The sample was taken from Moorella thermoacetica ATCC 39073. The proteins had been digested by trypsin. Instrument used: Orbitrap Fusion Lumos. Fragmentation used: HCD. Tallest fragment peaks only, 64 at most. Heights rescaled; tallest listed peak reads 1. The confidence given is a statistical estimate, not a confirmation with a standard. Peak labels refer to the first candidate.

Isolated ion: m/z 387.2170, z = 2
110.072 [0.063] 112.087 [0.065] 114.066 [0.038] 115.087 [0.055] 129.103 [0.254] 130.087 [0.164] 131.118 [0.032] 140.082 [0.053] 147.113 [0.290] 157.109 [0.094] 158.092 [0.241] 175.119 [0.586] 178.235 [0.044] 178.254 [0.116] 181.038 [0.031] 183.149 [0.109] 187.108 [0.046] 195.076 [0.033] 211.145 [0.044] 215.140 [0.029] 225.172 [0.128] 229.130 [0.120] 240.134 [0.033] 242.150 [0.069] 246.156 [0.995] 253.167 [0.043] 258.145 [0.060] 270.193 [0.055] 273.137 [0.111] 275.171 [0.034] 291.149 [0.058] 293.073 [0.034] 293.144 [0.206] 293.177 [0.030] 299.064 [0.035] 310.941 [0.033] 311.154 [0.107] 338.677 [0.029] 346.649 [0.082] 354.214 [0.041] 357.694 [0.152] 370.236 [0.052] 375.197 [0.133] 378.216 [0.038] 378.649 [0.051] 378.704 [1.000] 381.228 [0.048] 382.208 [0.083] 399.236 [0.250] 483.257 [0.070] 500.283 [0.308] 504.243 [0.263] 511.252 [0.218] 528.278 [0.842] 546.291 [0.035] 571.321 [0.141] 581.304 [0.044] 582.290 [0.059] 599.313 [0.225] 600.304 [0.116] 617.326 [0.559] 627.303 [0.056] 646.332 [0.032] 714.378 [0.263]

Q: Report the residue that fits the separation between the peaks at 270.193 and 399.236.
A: The gap equals 129.043 and corresponds to glutamate (E), which has a residue mass of 129.043.

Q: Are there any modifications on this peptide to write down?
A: No, there is none to report.

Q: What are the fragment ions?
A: 112.087 immonium R-NH3, 129.103 y1-H2O, 130.087 y1-NH3, 147.113 y1, 187.108 y2-NH3, 253.167 b2-NH3, 270.193 b2, 375.197 y4, 378.216 prec-H2O++, 378.704 prec-NH3++, 381.228 b3-H2O, 382.208 b3-NH3, 399.236 b3, 504.243 y5, 599.313 y6-H2O, 600.304 y6-NH3, 617.326 y6

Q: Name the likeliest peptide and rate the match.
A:
#1 RLEGNGK (0.90)

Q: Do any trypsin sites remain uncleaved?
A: It contains 1, located after R1.

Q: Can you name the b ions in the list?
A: b2 and b3.